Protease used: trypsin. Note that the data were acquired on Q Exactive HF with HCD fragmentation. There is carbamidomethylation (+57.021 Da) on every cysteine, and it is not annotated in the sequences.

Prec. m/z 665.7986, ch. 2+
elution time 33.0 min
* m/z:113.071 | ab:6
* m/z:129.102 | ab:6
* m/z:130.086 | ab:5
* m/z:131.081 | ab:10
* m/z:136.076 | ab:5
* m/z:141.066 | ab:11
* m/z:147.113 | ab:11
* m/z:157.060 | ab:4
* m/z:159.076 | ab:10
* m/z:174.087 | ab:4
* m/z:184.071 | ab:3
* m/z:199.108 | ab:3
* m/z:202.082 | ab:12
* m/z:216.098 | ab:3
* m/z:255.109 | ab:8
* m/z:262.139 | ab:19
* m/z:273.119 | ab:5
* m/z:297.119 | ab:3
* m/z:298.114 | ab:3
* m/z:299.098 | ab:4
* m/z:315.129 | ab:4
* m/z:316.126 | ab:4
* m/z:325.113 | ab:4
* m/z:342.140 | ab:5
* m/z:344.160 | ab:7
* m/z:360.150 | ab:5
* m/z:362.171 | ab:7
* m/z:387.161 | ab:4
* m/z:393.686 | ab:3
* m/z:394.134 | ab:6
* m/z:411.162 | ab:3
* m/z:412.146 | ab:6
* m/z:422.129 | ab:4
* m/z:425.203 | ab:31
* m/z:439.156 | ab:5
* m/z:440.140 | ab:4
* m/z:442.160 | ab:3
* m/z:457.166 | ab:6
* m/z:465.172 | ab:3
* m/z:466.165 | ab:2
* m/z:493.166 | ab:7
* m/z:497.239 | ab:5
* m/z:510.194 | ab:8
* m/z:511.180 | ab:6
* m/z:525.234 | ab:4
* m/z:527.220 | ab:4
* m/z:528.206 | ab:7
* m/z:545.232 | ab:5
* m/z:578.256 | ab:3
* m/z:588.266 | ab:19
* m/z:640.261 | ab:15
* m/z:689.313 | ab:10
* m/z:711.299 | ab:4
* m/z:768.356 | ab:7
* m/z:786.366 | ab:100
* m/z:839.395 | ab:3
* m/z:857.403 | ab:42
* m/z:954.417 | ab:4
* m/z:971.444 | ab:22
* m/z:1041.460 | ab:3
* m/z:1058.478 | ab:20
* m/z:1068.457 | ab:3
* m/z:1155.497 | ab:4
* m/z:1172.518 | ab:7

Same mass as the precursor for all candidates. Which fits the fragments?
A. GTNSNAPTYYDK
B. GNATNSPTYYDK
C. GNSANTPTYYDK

A

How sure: 0.99
Explained peaks: 129.102 = y1-H2O, 130.086 = y1-NH3, 131.081 = a2, 136.076 = Y immonium, 141.066 = b2-H2O, 147.113 = y1, 159.076 = b2, 174.087 = internal-NS-CO, 184.071 = internal-NS-H2O, 199.108 = internal-PT, 202.082 = internal-NS, 216.098 = internal-TN, 255.109 = b3-H2O, 262.139 = y2, 273.119 = b3, 298.114 = internal-NSN-H2O, 316.126 = internal-NSN, 342.140 = b4-H2O, 344.160 = internal-PTY-H2O, 360.150 = b4, 362.171 = internal-PTY, 387.161 = internal-NSNA, 393.686 = y6++, 425.203 = y3, 442.160 = internal-YYD, 457.166 = b5-NH3, 525.234 = internal-PTYY, 527.220 = b6-H2O, 528.206 = b6-NH3, 545.232 = b6, 578.256 = y10-NH3++, 588.266 = y4, 640.261 = internal-PTYYD, 689.313 = y5, 768.356 = y6-H2O, 786.366 = y6, 839.395 = y7-H2O, 857.403 = y7, 954.417 = y8-NH3, 971.444 = y8, 1041.460 = y9-NH3, 1058.478 = y9, 1155.497 = y10-NH3, 1172.518 = y10